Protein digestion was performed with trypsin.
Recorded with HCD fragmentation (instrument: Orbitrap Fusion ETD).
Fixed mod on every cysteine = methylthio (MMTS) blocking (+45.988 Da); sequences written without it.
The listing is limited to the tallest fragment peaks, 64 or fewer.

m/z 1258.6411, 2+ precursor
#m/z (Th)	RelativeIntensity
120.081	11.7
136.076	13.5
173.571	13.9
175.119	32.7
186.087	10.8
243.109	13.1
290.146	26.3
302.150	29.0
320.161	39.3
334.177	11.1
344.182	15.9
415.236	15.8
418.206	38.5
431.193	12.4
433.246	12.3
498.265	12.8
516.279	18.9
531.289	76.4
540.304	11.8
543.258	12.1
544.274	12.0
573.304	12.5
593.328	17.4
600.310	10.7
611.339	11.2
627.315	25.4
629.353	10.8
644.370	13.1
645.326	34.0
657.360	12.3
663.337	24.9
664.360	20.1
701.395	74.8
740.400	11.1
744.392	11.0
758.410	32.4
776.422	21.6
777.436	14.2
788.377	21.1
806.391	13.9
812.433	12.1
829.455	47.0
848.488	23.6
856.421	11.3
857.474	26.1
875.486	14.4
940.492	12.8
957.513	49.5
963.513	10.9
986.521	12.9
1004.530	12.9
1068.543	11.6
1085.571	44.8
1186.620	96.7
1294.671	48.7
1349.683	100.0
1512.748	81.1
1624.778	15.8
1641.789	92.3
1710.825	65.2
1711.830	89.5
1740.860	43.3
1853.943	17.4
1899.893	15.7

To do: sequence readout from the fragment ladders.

The 2+ precursor at m/z 1258.6411 corresponds to a neutral mass of 2515.268 Da.

The y ions, taken from the C-terminus, build up from water plus a proton (19.018):
y1 175.119: +156.101 = R
y2 290.146: +115.027 = D
y3 418.206: +128.060 = Q
y4 531.289: +113.083 = L/I
y5 644.370: +113.081 = L/I
y6 701.395: +57.025 = G
y7 829.455: +128.060 = Q
y8 957.513: +128.058 = Q
y9 1085.571: +128.058 = Q
y10 1186.620: +101.049 = T
y11 1349.683: +163.063 = Y
y12 1512.748: +163.065 = Y
y13 1641.789: +129.041 = E
y14 1740.860: +99.071 = V
y15 1853.943: +113.083 = L/I
Going from the last y ion to the whole peptide (MH+): 662.33 = an unread stretch

We read the b series from the N-terminus, starting from a proton (1.007):
b? 320.161: +319.154 = a gap (could be R + Y, in either order)
b? 433.246: +113.085 = L/I
b? 663.337: +230.091 = a gap (could be E + T, or M + V, in either order)
b? 776.422: +113.085 = L/I
b? 875.486: +99.064 = V
b? 1004.530: +129.044 = E

Result: [319.154]L[230.091]LVEYYTQQQGLLQDR, incomplete where a mass is shown. L is written for L/I.

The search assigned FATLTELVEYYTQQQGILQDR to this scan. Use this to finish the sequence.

Gap 319.154 -> FAT (319.153)
Gap 230.091 -> TE (230.090)
The peptide's calculated mass is 2515.259 Da.

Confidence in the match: 99%
What each peak is:
1349.683,y11
1186.620,y10
1641.789,y13
1512.748,y12
531.289,y4
701.395,y6
957.513,y8
829.455,y7
1085.571,y9
1740.860,y14
320.161,b3
418.206,y3
645.326,b6-H2O
175.119,y1
758.410,b7-H2O
302.150,b3-H2O
290.146,y2
857.474,b8-H2O
663.337,b6
776.422,b7
516.279,b5-H2O
1853.943,y15
344.182,int(LTE)
415.236,b4-H2O
875.486,b8
136.076,Imm-Y
644.370,y5
986.521,b9-H2O
1004.530,b9
940.492,y8-NH3
433.246,b4
812.433,y7-NH3
120.081,Imm-F
1068.543,y9-NH3
186.087,int(QG)